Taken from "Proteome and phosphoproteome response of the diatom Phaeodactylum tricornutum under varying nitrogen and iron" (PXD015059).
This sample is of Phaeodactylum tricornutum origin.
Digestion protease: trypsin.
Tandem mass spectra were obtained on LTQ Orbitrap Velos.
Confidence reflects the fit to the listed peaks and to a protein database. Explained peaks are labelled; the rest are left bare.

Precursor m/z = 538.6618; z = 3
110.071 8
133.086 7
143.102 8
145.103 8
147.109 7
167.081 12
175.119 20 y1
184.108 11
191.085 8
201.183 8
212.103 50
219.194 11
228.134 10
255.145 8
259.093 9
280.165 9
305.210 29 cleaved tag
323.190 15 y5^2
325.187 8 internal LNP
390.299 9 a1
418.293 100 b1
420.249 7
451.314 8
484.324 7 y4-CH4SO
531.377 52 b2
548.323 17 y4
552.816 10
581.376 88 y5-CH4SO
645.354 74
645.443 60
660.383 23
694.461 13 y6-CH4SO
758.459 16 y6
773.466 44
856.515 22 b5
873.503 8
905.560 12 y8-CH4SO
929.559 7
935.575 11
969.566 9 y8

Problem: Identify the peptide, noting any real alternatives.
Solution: [+304.2054]-ILNPNLPLM[+15.9949]IR
Estimated confidence: secure

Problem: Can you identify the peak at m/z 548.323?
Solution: m/z 548.323 is assigned as y4, that is, the last 4 residues (LMIR), charge 1+.